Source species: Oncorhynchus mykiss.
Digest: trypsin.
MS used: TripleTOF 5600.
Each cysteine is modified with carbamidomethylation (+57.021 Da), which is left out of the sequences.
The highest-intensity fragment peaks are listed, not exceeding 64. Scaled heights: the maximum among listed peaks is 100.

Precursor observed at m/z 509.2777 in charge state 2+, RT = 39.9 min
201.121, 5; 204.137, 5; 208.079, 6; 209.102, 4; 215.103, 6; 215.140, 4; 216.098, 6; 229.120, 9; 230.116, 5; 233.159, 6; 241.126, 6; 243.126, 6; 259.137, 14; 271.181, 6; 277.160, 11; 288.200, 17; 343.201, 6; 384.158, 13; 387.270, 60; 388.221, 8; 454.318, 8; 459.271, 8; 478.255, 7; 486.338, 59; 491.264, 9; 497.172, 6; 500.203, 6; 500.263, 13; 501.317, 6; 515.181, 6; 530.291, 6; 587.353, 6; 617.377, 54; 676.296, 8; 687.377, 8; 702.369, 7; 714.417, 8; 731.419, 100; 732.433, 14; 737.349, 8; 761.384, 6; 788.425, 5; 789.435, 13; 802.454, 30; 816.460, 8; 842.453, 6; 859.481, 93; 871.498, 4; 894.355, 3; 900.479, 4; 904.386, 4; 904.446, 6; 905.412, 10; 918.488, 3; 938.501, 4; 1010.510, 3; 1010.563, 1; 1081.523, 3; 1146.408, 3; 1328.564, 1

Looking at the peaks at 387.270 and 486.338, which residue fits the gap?
The match is valine (V): gap 99.068, residue mass 99.068.

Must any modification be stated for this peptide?
No, nothing to report.

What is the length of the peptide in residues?
Residue count: 10.

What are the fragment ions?
288.200 [y2], 387.270 [y3], 486.338 [y4], 617.377 [y5], 731.419 [y6], 802.454 [y7], 859.481 [y8], 216.098 [b3], 842.453 [y8-NH3]

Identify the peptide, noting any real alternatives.
GTGANMVVLR
How sure: almost certain